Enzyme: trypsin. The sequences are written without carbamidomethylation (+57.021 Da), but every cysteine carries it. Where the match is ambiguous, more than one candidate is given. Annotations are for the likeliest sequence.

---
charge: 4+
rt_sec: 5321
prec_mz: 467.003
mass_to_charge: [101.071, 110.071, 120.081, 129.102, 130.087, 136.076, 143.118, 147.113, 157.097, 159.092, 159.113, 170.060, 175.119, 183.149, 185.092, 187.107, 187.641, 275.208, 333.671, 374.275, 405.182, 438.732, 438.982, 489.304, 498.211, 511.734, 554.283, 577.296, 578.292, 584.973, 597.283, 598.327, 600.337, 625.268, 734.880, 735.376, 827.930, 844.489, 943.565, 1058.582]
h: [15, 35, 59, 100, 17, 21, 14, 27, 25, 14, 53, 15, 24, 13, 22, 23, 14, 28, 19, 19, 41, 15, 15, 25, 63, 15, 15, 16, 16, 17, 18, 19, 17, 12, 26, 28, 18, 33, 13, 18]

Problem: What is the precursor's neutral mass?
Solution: In daltons, 1863.983, from (m/z − 1.00728) × 4.

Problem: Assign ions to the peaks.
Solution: 147.113 y(1) | 275.208 y(2) | 374.275 y(3) | 187.641 y(3)^2+ | 489.304 y(4) | 844.489 y(8) | 943.565 y(9) | 1058.582 y(10) | 598.327 y(11)^2+ | 734.880 y(13)^2+ | 827.930 y(15)^2+ | 438.732 y(16)^4+ | 129.102 y(1)-H2O | 130.087 y(1)-NH3 | 600.337 y(5)-NH3 | 183.149 a(2) | 101.071 Imm-Q | 110.071 Imm-H | 159.092 Imm-W | 438.982 y(16)^4+ isotope | 735.376 y(13)^2+ isotope

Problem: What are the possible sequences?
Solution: IPSVSWHDVGGLQDVKK
Confidence: confident